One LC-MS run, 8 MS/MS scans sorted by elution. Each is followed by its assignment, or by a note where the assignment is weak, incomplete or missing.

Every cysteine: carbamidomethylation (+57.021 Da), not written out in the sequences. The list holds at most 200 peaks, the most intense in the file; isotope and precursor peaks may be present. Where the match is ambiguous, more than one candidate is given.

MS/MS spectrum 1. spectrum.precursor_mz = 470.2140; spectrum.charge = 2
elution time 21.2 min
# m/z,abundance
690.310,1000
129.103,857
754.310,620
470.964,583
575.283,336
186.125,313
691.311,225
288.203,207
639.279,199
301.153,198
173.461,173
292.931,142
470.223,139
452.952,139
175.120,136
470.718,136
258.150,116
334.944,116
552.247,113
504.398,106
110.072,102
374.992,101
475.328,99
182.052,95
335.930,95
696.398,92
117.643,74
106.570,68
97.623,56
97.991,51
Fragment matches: 175.120 y1 +R; 552.247 y4 +TEM[Oxidation]; 639.279 y5 +S; 754.310 y6 +D; 186.125 b2 +GK; 301.153 b3 +D; 575.283 y5-CH4SO; 690.310 y6-CH4SO; 691.311 y6-CH4SO M+1
Top hit: GKDSTEM[Oxidation]R
Confidence in the match: 99%
Theoretical neutral mass: 938.4127 Da
Error: +0.7 ppm
Order not fixed by the main ion series: G1-K2, T5-M7

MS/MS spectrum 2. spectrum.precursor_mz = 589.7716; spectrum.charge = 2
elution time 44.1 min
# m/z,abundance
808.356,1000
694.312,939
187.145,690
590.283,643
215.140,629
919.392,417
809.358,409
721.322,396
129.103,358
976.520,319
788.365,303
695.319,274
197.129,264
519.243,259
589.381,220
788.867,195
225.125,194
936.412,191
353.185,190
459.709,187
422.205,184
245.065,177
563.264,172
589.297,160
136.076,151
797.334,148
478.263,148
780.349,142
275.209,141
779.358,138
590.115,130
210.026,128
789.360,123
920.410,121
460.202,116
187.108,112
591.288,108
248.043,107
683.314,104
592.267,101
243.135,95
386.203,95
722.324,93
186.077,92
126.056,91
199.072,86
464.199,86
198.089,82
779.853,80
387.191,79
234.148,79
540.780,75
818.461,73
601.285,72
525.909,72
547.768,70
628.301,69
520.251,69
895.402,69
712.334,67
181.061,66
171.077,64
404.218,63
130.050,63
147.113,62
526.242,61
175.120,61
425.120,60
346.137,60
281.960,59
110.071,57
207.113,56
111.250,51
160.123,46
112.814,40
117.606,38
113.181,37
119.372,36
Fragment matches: 147.113 y1 +K; 404.218 y3 +QE; 519.243 y4 +D; 721.322 y6 +MA; 808.356 y7 +S; 936.412 y8 +Q; 243.135 b2 +EL; 129.103 y1-H2O; 386.203 y3-H2O; 387.191 y3-NH3; 919.392 y8-NH3; 459.709 y8-H2O(2+); 225.125 b2-H2O; 353.185 b3-H2O; 215.140 a2; 520.251 y4 M+1; 722.324 y6 M+1; 809.358 y7 M+1
Top hit: ELQSMADQEK
Confidence in the match: 99%
Theoretical neutral mass: 1177.5285 Da
Error: +0.1 ppm
Order not fixed by the main ion series: E1-L2, M5-A6, Q8-E9

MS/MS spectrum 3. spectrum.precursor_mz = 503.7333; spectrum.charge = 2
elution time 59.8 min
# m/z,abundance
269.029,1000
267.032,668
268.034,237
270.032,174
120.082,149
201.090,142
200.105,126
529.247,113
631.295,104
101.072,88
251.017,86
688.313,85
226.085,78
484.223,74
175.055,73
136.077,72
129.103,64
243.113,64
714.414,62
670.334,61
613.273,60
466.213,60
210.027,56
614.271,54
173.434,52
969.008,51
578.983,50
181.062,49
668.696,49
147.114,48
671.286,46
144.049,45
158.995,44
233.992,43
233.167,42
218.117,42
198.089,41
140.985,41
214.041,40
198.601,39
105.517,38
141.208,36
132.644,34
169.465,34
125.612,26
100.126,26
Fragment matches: 218.117 y2 +QA; 243.113 b2 +QN; 484.223 b5 +PSG; 631.295 b6 +F; 688.313 b7 +G; 200.105 y2-H2O; 201.090 y2-NH3; 226.085 b2-NH3; 466.213 b5-H2O; 671.286 b7-NH3; 101.072 a1; 120.082 immonium F
Top hit: QNPSGFGTQA
Confidence in the match: 99%
Theoretical neutral mass: 1005.4516 Da
Error: +0.5 ppm
Order not fixed by the main ion series: Q1-N2, P3-G5, Q9-A10

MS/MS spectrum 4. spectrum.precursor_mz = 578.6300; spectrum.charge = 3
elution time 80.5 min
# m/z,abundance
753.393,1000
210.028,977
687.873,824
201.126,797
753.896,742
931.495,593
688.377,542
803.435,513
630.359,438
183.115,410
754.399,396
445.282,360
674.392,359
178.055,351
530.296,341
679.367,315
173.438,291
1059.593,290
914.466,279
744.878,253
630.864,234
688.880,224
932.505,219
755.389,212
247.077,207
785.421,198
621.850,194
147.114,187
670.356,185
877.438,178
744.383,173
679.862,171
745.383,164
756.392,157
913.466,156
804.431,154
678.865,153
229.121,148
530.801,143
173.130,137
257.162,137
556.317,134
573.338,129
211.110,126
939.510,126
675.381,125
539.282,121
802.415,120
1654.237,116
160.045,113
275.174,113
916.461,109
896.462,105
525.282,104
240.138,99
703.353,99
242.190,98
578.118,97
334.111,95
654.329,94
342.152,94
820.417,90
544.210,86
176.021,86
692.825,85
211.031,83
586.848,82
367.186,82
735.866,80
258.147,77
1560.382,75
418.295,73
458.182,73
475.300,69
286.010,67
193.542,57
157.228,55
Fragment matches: 147.114 y1 +K; 275.174 y2 +Q; 445.282 y4 +GL; 573.338 y5 +Q; 674.392 y6 +T; 803.435 y7 +E; 931.495 y8 +Q; 1059.593 y9 +K; 530.296 y9(2+); 586.848 y10(2+) +L; 630.359 y11(2+) +S; 687.873 y12(2+) +D; 753.393 y13(2+) +M; 229.121 b2 +EV; 257.162 y2-H2O; 258.147 y2-NH3; 556.317 y5-NH3; 785.421 y7-H2O; 914.466 y8-NH3; 621.850 y11-NH3(2+); 678.865 y12-H2O(2+); 744.383 y13-H2O(2+); 744.878 y13-NH3(2+); 211.110 b2-H2O; 342.152 b3-H2O; 544.210 b5-H2O; 201.126 a2; 242.190 int(LK); 247.077 int(MD); 334.111 int(MDS); 530.801 y9(2+) M+1; 630.864 y11(2+) M+1; 688.377 y12(2+) M+1; 688.880 y12(2+) M+2; 745.383 y13-NH3(2+) M+1; 753.896 y13(2+) M+1; 754.399 y13(2+) M+2; 932.505 y8 M+1
Top hit: EVMDSLKQETQGLQK
Confidence in the match: 99%
Theoretical neutral mass: 1732.8665 Da
Error: +0.9 ppm
Order not fixed by the main ion series: E1-V2, G12-L13

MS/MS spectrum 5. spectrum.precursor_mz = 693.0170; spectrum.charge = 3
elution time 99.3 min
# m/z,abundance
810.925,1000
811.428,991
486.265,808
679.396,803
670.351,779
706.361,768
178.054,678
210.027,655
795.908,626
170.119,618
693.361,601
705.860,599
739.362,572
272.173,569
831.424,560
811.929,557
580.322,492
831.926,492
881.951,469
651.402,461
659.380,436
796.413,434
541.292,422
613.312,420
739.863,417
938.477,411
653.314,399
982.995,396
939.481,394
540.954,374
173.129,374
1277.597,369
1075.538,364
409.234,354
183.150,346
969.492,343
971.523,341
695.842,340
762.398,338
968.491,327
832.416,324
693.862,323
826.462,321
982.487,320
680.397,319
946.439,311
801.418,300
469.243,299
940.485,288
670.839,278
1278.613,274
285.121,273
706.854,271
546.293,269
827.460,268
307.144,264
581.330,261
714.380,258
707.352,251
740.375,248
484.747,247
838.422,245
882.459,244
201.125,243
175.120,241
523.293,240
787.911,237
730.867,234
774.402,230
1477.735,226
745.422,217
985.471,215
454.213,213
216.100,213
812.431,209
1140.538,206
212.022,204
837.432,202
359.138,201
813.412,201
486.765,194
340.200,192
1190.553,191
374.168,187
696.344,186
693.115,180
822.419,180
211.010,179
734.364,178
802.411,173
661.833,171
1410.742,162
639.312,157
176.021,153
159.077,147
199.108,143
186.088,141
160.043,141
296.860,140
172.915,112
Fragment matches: 307.144 y2 +CK; 454.213 y3 +F; 653.314 y5 +AQ; 837.432 y7 +AL; 938.477 y8 +T; 1075.538 y9 +H; 1190.553 y10 +D; 1277.597 y11 +S; 639.312 y11(2+); 695.842 y12(2+) +I; 1477.735 y13 +S; 739.362 y13(2+); 795.908 y14(2+) +I; 831.424 y15(2+) +A; 881.951 y16(2+) +T; 982.487 y18(2+) +SN; 201.125 b2 +IS; 822.419 y15-H2O(2+); 469.243 b5-H2O; 670.351 b7-NH3; 985.471 b10-NH3; 173.129 a2; 374.168 int(SNTA); 696.344 y12(2+) M+1; 739.863 y13(2+) M+1; 796.413 y14(2+) M+1; 831.926 y15(2+) M+1; 882.459 y16(2+) M+1; 939.481 y8 M+1; 940.485 y8 M+2; 982.995 y18(2+) M+1
Top hit: ISNTAISISDHTALAQFCK
Confidence in the match: 99%
Theoretical neutral mass: 2076.0310 Da
Error: -0.9 ppm
Order not fixed by the main ion series: A13-L14, A15-Q16, C18-K19

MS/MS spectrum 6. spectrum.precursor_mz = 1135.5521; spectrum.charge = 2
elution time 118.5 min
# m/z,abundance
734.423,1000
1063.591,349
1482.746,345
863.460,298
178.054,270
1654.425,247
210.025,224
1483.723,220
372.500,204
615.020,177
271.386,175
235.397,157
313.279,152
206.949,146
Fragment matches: 734.423 y6; 863.460 y7 +E; 1063.591 y9 +SL; 1482.746 y13
Top hit: DVALSSGSACTSASLEPSYVLR
Confidence in the match: 60%

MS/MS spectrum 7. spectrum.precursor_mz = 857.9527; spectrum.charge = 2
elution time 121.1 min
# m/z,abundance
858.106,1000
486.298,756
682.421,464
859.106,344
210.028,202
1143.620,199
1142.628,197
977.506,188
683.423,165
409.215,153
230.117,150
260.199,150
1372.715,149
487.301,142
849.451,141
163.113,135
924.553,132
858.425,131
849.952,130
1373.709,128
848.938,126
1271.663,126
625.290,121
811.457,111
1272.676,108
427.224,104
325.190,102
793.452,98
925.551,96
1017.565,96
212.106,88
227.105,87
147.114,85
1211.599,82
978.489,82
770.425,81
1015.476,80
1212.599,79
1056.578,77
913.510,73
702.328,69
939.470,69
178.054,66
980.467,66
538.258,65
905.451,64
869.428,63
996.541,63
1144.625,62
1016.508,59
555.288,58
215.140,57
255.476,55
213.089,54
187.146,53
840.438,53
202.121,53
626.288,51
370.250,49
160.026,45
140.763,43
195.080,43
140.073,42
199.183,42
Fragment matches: 147.114 y1 +K; 260.199 y2 +L; 486.298 y4 +PE; 682.421 y6 +PV; 811.457 y7 +E; 924.553 y8 +L; 1142.628 y10 +SM; 1271.663 y11 +E; 1372.715 y12 +T; 230.117 b2 +QT; 793.452 y7-H2O; 212.106 b2-H2O; 213.089 b2-NH3; 325.190 b3-H2O; 427.224 b4-NH3; 555.288 b5-H2O; 1015.476 b9-H2O; 1211.599 b11-H2O; 202.121 a2; 849.451 prec-NH3(2+); 187.146 int(TL-CO); 215.140 int(TL); 227.105 int(EP); 487.301 y4 M+1; 683.423 y6 M+1; 849.952 prec-NH3(2+) M+1; 925.551 y8 M+1; 1212.599 b11-H2O M+1; 1272.676 y11 M+1; 1373.709 y12 M+1
Top hit: QTLTESMLEPVPELK
Confidence in the match: 99%
Theoretical neutral mass: 1713.8859 Da
Error: +2.9 ppm
Order not fixed by the main ion series: Q1-T2, S6-M7, P10-V11, P12-E13

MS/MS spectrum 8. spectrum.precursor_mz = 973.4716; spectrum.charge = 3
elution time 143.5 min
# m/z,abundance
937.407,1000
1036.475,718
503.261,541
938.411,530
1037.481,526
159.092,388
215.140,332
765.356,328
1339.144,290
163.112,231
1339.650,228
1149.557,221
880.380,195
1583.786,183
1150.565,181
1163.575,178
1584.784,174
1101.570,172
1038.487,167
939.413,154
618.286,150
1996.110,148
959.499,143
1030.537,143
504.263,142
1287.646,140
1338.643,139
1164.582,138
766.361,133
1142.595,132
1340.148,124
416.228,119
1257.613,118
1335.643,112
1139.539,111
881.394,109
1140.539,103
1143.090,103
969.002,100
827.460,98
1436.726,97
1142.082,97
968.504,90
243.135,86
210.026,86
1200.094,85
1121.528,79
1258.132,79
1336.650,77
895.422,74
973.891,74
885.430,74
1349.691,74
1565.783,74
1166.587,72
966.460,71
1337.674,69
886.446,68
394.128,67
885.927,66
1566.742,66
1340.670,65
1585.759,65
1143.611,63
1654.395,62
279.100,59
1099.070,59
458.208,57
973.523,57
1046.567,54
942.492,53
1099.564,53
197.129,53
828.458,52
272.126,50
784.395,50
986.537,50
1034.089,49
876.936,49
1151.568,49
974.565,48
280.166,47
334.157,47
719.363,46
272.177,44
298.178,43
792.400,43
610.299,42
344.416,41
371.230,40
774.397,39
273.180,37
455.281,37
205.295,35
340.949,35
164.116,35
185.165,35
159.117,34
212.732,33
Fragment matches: 416.228 y4; 503.261 y5 +S; 618.286 y6 +D; 765.356 y7 +F; 880.380 y8 +D; 937.407 y9 +G; 1036.475 y10 +V; 1149.557 y11 +I; 968.504 y17(2+); 1142.082 y20(2+) +SFI; 1338.643 y23(2+) +YDD; 243.135 b2 +EI; 1139.539 b9; 1335.643 b11 +PV; 1436.726 b12 +T; 1583.786 b13 +F; 792.400 b13(2+); 885.430 b14(2+) +W; 959.499 y17-H2O(2+); 1121.528 b9-H2O; 610.299 b10-NH3(2+); 1565.783 b13-H2O; 1566.742 b13-NH3; 876.936 b14-NH3(2+); 215.140 a2; 197.129 int(PV); 272.126 int(VGD); 279.100 int(YD); 280.166 int(PVT-H2O); 298.178 int(PVT); 334.157 int(FW); 394.128 int(YDD); 159.092 immonium W; 504.263 y5 M+1; 766.361 y7 M+1; 885.927 b14(2+) M+1; 938.411 y9 M+1; 939.413 y9 M+2; 969.002 y17(2+) M+1; 1037.481 y10 M+1; 1038.487 y10 M+2; 1140.539 b9 M+1; 1150.565 y11 M+1; 1151.568 y11 M+2; 1336.650 b11 M+1; 1339.144 y23(2+) M+1; 1339.650 y23(2+) M+2; 1340.148 y23(2+) M+3; 1584.784 b13 M+1
Top hit: EIYDDSFIRPVTFWIVGDFDSPSGR
Confidence in the match: 99%
Theoretical neutral mass: 2917.3923 Da
Error: +0.2 ppm
Order not fixed by the main ion series: E1-I2, Y3-D5, S6-I8, P10-V11, P22-R25

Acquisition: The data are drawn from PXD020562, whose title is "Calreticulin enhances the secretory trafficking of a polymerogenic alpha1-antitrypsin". The sample material stems from Homo sapiens. Conditions of this sample: strain: Huh7.5; material: hepatoma cells; treatment: transfected with eYFP-ATZ; extract: GFP-Trap pull-down of eYFP-ATZ. Enzyme: trypsin. Note that fragmentation was by HCD.